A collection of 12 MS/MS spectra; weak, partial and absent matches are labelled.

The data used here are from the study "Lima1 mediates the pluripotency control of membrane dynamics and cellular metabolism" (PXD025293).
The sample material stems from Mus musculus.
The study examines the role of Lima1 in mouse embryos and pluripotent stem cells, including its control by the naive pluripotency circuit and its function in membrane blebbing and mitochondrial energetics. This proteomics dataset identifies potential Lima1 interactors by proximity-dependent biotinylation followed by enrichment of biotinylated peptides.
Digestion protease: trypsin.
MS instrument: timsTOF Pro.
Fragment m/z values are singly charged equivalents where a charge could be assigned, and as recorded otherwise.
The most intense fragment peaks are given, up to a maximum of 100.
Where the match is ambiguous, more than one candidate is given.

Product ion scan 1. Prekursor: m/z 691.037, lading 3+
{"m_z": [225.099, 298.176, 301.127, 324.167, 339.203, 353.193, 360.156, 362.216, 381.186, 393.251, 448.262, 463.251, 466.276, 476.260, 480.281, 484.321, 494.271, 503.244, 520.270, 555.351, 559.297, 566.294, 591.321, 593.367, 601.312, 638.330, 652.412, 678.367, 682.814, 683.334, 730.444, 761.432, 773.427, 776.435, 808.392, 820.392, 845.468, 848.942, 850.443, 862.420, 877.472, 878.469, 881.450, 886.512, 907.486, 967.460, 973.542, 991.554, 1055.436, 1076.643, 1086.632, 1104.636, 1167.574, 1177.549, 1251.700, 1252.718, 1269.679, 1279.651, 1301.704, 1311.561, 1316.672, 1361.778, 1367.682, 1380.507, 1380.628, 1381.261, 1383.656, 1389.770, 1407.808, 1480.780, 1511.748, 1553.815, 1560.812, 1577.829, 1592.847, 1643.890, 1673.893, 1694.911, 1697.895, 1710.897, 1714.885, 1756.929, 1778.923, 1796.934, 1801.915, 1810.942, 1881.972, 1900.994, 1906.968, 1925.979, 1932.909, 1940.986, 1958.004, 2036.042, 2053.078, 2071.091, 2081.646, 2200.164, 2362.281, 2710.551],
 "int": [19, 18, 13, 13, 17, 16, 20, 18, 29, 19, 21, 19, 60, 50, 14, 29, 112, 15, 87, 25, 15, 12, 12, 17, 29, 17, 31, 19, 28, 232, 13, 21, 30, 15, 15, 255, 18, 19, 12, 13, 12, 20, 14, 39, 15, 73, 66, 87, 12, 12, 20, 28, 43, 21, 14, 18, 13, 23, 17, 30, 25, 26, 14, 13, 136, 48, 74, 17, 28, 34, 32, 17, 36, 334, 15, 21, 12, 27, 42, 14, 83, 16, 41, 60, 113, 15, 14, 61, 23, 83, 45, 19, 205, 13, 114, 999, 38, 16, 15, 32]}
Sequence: IGVSHPLSISIFHYGTSQK, near certain, 99%
Peak annotations:
* 225.099 = SH internal
* 298.176 = PLS internal
* 301.127 = HY internal
* 324.167 = VSH internal
* 339.203 = b4-H2O
* 381.186 = GVSH internal
* 463.251 = y4
* 466.276 = a5
* 476.260 = b5-H2O
* 494.271 = b5
* 503.244 = y5-NH3
* 520.270 = y5
* 591.321 = b6
* 601.312 = y16³⁺
* 683.334 = y6
* 773.427 = b8-H2O
* 820.392 = y7
* 848.942 = y15-H2O²⁺
* 886.512 = b9-H2O
* 967.460 = y8
* 973.542 = b10-H2O
* 991.554 = b10
* 1076.643 = a11
* 1086.632 = b11-H2O
* 1104.636 = b11
* 1167.574 = y10
* 1251.700 = b12
* 1367.682 = y12
* 1480.780 = y13
* 1560.812 = y14-NH3
* 1577.829 = y14
* 1714.885 = y15
* 1778.923 = b17-H2O
* 1796.934 = b17
* 1801.915 = y16
* 1900.994 = y17
* 1906.968 = b18-H2O
* 1940.986 = y18-NH3
* 1958.004 = y18
* 2071.091 = prec

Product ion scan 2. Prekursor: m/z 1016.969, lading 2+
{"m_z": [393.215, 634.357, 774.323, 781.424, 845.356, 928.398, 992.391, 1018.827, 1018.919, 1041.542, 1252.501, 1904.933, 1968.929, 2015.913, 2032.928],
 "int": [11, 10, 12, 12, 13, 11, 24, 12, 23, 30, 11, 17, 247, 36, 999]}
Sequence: HNIMDFAM[Dioxidation]PYFIQVM[Oxidation]K, long shot, 25%; or HNIM[Dioxidation]DFAMPYFIQVM[Oxidation]K, long shot, 15%
The site of the modification is ambiguous.
Peak annotations for the first candidate:
* 393.215 = y3
* 634.357 = y5
* 781.424 = y6
* 992.391 = b8
* 1041.542 = y8
* 1252.501 = b10
* 2032.928 = prec

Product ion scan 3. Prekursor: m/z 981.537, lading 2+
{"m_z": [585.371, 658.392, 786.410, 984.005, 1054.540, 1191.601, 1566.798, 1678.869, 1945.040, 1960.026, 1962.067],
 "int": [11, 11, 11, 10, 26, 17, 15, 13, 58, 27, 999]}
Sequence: GLLINFIHHNW[Dioxidation]PSLLR, toss-up, 40%
Peak annotations:
* 585.371 = y5
* 658.392 = b6
* 786.410 = y6-NH3
* 1054.540 = y8
* 1191.601 = y9
* 1678.869 = y13
* 1962.067 = prec

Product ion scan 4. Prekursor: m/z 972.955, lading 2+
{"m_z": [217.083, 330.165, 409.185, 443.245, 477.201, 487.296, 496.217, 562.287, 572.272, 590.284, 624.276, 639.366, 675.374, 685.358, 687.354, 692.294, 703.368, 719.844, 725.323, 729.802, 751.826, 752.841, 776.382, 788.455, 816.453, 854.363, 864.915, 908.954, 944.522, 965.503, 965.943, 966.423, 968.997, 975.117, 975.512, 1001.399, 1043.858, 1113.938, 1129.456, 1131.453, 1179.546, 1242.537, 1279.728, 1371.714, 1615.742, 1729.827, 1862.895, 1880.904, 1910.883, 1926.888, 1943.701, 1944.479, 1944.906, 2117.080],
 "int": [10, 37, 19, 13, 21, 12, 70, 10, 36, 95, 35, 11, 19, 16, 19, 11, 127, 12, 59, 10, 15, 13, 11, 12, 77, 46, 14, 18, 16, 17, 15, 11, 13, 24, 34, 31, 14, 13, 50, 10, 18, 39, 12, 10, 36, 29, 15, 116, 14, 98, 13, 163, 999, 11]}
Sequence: SELLM[Dioxidation]IIQMETQSSM[Oxidation]R, long shot, 25%; or SELLMIIQM[Dioxidation]ETQSSM[Oxidation]R, long shot, 10%
The site of the modification is ambiguous.
Peak annotations for the first candidate:
* 217.083 = b2
* 330.165 = b3
* 409.185 = y3
* 443.245 = b4
* 496.217 = y4
* 624.276 = y5
* 725.323 = y6
* 751.826 = y12²⁺
* 854.363 = y7
* 864.915 = y14²⁺
* 1615.742 = y13
* 1944.906 = prec

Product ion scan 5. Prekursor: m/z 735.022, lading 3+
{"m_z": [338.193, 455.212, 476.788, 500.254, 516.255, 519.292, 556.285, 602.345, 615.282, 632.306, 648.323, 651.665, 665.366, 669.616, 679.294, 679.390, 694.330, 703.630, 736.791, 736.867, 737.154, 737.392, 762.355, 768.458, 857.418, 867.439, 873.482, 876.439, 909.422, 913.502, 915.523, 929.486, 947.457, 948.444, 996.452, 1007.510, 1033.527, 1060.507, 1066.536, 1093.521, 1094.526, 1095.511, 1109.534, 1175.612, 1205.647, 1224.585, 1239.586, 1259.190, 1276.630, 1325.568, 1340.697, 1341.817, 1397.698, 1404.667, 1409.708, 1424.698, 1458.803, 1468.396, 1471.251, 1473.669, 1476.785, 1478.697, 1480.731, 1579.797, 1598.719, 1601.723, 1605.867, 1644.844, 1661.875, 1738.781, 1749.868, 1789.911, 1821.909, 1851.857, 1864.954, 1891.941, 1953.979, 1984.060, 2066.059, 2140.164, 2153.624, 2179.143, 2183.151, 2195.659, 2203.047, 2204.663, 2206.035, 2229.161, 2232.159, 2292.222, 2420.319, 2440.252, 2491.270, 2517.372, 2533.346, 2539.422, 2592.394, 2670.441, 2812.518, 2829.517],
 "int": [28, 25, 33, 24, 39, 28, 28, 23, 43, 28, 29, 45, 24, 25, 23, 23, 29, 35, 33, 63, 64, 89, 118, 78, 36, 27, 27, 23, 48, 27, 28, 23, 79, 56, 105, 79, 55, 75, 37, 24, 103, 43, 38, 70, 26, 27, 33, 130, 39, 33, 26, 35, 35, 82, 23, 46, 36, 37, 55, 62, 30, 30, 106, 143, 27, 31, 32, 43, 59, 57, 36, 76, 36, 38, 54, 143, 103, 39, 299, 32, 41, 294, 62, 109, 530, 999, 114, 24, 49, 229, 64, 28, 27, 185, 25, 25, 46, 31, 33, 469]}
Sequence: not identified

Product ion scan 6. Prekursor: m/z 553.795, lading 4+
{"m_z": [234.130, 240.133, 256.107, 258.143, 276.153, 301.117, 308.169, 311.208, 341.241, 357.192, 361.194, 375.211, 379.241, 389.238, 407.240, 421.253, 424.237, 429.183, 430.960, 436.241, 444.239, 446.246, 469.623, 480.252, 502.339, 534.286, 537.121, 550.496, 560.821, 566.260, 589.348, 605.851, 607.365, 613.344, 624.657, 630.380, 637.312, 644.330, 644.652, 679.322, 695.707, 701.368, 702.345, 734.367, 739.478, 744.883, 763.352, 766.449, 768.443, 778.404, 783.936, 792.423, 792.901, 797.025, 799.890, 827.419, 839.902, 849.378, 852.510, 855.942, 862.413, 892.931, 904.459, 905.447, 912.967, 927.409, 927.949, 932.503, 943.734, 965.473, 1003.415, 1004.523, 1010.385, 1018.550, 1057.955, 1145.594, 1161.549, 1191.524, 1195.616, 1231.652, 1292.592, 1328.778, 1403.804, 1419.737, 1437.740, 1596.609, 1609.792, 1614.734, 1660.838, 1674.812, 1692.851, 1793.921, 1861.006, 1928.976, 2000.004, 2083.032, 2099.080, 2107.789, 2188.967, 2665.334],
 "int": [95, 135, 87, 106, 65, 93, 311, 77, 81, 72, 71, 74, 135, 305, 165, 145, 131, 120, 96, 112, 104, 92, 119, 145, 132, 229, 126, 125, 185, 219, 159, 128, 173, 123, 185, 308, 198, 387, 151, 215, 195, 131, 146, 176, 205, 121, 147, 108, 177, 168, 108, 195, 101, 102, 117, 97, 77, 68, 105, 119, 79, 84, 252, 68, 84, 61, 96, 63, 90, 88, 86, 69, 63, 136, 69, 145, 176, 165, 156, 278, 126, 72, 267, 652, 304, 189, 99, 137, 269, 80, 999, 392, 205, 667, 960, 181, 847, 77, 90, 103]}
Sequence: LVAHVS[Dehydrated]WELQHYHQLLEK, likely, 65%; or LVAHVSWE[Dehydrated]LQHYHQLLEK, long shot, 15%
The site of the modification is ambiguous.
Peak annotations for the first candidate:
* 258.143 = y2-H2O
* 276.153 = y2
* 308.169 = VAH internal
* 389.238 = y3
* 407.240 = VAHV internal
* 421.253 = b4
* 429.183 = QHY internal
* 534.286 = y8²⁺
* 589.348 = b6
* 613.344 = y5-NH3
* 630.380 = y5
* 855.942 = b14²⁺
* 904.459 = b8
* 1145.594 = b10
* 1195.616 = y9
* 1419.737 = y11-H2O
* 1437.740 = y11
* 1674.812 = y13-H2O
* 1692.851 = y13
* 1928.976 = y15
* 2000.004 = y16
* 2099.080 = y17

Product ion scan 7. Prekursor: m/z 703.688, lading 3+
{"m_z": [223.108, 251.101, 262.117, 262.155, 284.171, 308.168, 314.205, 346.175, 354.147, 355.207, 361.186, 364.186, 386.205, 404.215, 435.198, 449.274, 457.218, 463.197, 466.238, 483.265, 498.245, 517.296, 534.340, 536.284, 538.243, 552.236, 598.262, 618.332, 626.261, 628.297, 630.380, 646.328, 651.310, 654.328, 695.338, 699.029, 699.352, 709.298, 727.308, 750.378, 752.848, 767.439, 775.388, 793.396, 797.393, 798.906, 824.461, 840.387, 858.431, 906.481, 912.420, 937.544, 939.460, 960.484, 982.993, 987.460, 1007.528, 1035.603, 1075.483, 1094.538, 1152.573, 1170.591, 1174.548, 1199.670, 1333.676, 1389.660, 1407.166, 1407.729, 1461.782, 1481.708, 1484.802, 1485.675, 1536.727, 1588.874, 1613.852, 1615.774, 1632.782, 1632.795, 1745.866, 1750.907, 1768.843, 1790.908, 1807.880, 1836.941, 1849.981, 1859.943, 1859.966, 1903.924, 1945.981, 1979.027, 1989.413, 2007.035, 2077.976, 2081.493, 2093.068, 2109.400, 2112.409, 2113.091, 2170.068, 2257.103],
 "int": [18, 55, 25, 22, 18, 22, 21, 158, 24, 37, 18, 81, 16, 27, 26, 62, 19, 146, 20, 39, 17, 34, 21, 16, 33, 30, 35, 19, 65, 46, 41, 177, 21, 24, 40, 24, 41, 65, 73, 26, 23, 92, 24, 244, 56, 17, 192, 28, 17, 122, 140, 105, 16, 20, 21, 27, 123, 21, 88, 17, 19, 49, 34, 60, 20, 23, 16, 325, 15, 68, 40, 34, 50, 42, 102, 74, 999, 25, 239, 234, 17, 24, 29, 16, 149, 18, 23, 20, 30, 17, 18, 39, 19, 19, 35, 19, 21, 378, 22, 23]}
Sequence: YSLLPFW[Dioxidation]YTLFYQAHK, very likely, 85%
Peak annotations:
* 223.108 = a2
* 251.101 = b2
* 284.171 = y2
* 314.205 = SLL internal
* 346.175 = b3-H2O
* 355.207 = y3
* 364.186 = b3
* 463.197 = PFW[Dioxidation] internal
* 466.238 = y4-NH3
* 483.265 = y4
* 626.261 = PFW[Dioxidation]Y internal
* 646.328 = y5
* 727.308 = PFW[Dioxidation]YT internal
* 793.396 = y6
* 840.387 = PFW[Dioxidation]YTL internal
* 906.481 = y7
* 939.460 = b7
* 1007.528 = y8
* 1152.573 = y9-H2O
* 1170.591 = y9
* 1632.782 = y12
* 1745.866 = y13
* 1807.880 = b14-H2O
* 1945.981 = y15

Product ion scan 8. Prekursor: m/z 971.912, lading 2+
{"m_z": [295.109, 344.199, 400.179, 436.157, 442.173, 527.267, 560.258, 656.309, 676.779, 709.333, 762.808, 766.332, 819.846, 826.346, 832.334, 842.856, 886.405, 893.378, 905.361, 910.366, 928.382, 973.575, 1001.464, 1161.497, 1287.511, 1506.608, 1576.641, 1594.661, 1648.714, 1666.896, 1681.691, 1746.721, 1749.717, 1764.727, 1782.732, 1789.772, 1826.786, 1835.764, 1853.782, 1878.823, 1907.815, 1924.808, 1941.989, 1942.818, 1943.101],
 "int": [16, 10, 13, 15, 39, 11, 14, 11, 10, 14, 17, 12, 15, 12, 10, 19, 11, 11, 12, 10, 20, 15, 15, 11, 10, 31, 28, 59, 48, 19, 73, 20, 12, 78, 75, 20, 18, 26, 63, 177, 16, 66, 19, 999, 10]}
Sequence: MYFLTAHHC[Carbamidomethyl]GM[Oxidation]GTASTAA, near certain, 99%
Peak annotations:
* 295.109 = b2
* 442.173 = b3
* 560.258 = y7-H2O
* 656.309 = b5
* 709.333 = b6-H2O
* 832.334 = b15-H2O²⁺
* 1001.464 = b8
* 1161.497 = b9
* 1287.511 = y13
* 1576.641 = b14-H2O
* 1594.661 = b14
* 1648.714 = y16
* 1681.691 = b15
* 1764.727 = b16-H2O
* 1782.732 = b16
* 1789.772 = b17-CH4SO
* 1835.764 = b17-H2O
* 1853.782 = b17
* 1942.818 = prec

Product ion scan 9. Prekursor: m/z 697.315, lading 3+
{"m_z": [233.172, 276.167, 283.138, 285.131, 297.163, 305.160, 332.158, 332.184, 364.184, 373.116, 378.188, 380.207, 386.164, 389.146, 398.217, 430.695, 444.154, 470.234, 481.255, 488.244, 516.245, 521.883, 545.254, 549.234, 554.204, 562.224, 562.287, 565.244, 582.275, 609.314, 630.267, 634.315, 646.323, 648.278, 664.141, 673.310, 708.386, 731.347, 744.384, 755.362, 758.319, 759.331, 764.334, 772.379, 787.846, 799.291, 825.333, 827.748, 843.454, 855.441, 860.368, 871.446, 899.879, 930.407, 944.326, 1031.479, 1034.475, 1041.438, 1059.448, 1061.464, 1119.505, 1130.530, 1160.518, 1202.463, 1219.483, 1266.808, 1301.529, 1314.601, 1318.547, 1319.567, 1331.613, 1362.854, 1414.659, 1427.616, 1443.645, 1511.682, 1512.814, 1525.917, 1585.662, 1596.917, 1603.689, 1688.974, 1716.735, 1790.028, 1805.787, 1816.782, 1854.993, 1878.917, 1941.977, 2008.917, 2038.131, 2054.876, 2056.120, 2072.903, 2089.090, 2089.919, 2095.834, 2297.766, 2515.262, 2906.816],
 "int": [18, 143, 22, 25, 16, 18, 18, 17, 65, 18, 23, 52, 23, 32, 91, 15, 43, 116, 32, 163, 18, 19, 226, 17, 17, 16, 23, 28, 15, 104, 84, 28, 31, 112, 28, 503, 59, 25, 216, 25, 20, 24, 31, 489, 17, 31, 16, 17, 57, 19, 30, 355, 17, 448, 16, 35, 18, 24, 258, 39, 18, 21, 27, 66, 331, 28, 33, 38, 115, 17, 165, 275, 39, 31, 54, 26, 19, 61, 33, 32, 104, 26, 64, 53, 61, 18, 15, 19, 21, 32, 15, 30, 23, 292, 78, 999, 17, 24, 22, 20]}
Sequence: no peptide assigned

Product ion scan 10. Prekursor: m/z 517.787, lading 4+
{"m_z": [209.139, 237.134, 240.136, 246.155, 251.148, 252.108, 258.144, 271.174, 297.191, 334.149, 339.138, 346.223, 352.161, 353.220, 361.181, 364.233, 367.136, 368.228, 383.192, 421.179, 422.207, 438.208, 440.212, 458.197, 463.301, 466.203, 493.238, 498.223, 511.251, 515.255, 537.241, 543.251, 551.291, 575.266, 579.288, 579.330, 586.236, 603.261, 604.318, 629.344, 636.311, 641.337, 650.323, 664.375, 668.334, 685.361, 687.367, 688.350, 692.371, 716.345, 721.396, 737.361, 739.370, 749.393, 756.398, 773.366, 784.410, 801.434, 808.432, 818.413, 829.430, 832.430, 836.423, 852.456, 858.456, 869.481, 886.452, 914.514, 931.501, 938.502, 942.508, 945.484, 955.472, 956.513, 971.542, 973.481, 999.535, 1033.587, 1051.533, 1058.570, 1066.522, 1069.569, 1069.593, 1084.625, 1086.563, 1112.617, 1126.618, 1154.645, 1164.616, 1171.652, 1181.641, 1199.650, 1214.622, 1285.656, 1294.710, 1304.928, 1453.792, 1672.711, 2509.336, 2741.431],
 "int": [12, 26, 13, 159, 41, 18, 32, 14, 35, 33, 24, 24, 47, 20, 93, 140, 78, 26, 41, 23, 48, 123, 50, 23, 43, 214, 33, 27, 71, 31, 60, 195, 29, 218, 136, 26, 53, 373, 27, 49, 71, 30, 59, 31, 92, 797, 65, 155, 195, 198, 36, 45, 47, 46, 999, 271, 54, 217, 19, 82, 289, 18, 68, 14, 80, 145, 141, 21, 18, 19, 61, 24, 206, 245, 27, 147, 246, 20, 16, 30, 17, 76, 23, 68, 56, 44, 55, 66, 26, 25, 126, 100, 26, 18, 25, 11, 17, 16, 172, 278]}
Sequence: ILHVDNHIGISIAGLT[Dehydrated]ADAR, very likely, 85%
Peak annotations:
* 209.139 = HV-CO internal
* 237.134 = HV internal
* 240.136 = GIS-H2O internal
* 246.155 = y2
* 251.148 = LH internal
* 252.108 = NH internal
* 258.144 = GIS internal
* 346.223 = b3-H2O
* 352.161 = HVD internal
* 361.181 = y3
* 364.233 = b3
* 367.136 = DNH internal
* 383.192 = LT[Dehydrated]AD internal
* 463.301 = b4
* 466.203 = HVDN internal
* 515.255 = y5
* 664.375 = a6
* 668.334 = y7-NH3
* 685.361 = y7
* 692.371 = b6
* 739.370 = y8-NH3
* 756.398 = y8
* 801.434 = a7
* 829.430 = b7
* 852.456 = y9-NH3
* 869.481 = y9
* 914.514 = a8
* 938.502 = y10-H2O
* 942.508 = b8
* 956.513 = y10
* 971.542 = a9
* 999.535 = b9
* 1069.593 = y11
* 1084.625 = a10
* 1112.617 = b10
* 1126.618 = y12
* 1171.652 = a11
* 1181.641 = b11-H2O
* 1199.650 = b11

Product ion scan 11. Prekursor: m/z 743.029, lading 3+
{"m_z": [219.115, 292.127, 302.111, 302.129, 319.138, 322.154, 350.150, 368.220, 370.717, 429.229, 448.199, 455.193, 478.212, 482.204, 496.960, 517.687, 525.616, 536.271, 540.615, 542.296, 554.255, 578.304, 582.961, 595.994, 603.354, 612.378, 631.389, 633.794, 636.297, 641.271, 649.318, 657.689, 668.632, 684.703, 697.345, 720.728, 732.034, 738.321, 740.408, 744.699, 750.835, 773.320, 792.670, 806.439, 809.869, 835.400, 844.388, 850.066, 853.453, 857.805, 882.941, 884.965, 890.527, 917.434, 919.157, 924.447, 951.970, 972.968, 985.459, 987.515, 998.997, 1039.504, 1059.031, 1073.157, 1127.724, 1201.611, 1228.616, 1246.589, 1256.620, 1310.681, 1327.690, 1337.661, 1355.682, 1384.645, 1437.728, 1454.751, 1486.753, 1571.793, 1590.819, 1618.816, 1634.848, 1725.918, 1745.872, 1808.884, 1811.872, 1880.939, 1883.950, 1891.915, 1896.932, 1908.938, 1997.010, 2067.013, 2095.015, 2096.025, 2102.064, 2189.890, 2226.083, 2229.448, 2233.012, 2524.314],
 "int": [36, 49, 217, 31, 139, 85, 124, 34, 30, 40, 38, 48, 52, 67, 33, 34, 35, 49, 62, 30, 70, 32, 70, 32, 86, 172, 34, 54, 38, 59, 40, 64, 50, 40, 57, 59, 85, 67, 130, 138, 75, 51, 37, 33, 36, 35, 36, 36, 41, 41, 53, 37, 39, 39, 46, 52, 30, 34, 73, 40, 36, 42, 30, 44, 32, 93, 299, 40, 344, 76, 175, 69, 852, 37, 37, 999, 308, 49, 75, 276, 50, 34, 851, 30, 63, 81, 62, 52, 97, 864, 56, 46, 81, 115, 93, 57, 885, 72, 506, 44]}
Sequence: GPVHLVHSENWVVYQYWN, very likely, 85%
Peak annotations:
* 292.127 = YQ internal
* 302.111 = y2-NH3
* 319.138 = y2
* 322.154 = YW-CO internal
* 350.150 = YW internal
* 370.717 = b7²⁺
* 455.193 = YQY internal
* 482.204 = y3
* 603.354 = b6
* 641.271 = YQYW internal
* 740.408 = b7
* 773.320 = y5
* 1039.504 = b17-NH3²⁺
* 1228.616 = a11
* 1256.620 = b11
* 1327.690 = a12
* 1337.661 = b12-H2O
* 1355.682 = b12
* 1437.728 = b13-NH3
* 1454.751 = b13
* 1745.872 = b15
* 1880.939 = a16
* 1891.915 = b16-NH3
* 1908.938 = b16
* 2067.013 = a17
* 2095.015 = b17
* 2096.025 = b17 isotope

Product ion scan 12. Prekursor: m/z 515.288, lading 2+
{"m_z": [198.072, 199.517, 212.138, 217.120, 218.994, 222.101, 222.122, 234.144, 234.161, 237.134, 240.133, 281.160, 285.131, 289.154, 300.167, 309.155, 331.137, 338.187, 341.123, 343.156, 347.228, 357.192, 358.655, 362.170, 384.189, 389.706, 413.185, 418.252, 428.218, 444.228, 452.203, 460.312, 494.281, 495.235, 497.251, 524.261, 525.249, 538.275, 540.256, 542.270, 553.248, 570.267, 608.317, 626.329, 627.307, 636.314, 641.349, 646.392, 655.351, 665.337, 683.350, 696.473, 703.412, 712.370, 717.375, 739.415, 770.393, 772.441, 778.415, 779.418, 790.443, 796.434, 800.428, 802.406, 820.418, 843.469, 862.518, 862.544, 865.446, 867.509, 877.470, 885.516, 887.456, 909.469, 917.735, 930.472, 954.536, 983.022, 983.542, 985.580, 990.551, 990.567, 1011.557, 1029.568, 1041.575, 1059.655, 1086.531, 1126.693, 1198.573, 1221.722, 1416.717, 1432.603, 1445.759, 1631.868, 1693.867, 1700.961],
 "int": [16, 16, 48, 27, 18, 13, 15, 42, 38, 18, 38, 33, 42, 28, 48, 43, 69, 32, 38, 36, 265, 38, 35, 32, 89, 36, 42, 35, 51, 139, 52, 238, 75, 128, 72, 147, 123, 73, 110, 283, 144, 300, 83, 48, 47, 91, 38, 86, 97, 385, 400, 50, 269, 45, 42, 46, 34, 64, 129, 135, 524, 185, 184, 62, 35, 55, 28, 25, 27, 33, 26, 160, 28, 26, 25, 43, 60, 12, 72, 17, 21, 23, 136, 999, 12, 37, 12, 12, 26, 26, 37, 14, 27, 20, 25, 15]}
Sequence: no reliable match